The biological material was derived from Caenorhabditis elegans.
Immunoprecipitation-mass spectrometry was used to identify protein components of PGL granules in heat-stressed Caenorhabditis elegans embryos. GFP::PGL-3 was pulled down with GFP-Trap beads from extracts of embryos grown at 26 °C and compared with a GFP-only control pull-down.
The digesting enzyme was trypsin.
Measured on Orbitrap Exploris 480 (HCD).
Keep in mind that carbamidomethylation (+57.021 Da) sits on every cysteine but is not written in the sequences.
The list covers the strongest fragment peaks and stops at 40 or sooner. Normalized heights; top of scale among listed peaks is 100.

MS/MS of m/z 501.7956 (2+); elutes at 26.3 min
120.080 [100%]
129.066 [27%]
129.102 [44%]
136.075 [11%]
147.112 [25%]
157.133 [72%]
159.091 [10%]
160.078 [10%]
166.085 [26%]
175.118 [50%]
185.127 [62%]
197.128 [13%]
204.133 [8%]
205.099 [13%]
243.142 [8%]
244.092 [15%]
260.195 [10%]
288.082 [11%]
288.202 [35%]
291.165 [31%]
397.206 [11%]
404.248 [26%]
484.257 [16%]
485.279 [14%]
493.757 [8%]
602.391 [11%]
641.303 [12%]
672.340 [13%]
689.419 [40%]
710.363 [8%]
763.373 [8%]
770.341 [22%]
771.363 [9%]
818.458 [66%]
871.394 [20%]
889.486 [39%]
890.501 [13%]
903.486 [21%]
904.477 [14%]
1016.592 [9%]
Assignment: LAESVVISGK 0.99
Mods: none
Chemical formula: C44H79N11O15
Calculated mass: 1001.5757 Da
Mass error: +0.9 ppm
Share of listed intensity explained: 43%
Bond coverage: 7 of 9
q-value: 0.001
From protein: Condensin-2 complex subunit hcp-6 (hcp-6, Q95Y84)
Protein positions: 65-74
Observed mass: 1001.577 Da
Peaks accounted for:
mz,ion
129.102,y1-18
147.112,y1
157.133,a2
185.127,b2
204.133,y2
291.165,y3
404.248,y4
689.419,y7
818.458,y8
889.486,y9